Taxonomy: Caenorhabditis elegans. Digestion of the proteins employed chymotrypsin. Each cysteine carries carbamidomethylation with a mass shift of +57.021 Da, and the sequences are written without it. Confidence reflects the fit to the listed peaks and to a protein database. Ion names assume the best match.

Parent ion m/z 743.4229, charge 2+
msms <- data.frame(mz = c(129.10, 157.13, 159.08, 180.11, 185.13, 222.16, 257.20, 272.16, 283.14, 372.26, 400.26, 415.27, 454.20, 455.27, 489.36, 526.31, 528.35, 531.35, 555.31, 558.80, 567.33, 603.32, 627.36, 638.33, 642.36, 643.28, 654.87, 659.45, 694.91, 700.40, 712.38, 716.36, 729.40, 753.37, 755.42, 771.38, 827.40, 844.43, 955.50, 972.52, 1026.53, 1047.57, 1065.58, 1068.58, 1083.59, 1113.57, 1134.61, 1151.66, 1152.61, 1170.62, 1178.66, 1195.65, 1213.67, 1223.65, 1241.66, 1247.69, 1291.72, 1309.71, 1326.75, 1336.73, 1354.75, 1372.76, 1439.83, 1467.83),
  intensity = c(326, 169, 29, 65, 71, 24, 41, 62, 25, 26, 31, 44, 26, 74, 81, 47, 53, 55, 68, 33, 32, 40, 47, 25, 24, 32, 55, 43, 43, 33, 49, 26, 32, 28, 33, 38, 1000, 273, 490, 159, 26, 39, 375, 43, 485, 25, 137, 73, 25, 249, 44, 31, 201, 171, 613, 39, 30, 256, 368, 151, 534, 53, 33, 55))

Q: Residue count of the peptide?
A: 14 residues.

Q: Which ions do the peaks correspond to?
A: 531.35 is y5; 659.45 is y6; 185.13 is b2; 455.27 is b4; 526.31 is b5; 712.38 is b7; 827.40 is b8; 955.50 is b9; 1083.59 is b10; 1170.62 is b11; 1241.66 is b12; 1354.75 is b13; 642.36 is y12-H2O^2; 638.33 is b6-NH3; 1065.58 is b10-H2O; 1152.61 is b11-H2O; 1223.65 is b12-H2O; 1336.73 is b13-H2O; 157.13 is a2; 1213.67 is a12; 1326.75 is a13; 159.08 is int(SA); 257.20 is int(KK); 272.16 is int(SAI); 400.26 is int(KSAI); 415.27 is int(KKSA)

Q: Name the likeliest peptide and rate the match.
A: AINRAEGDKKSAIL [99%]

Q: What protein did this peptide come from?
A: Stomatin-like protein stl-1 (stl-1, H2FLJ1), residues 214 to 227.

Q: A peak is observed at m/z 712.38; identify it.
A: m/z 712.38 corresponds to b7, i.e. the first 7 residues (AINRAEG), charge 1+.

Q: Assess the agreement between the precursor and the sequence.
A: theoretical_mz=743.4228; error=+0.1 ppm.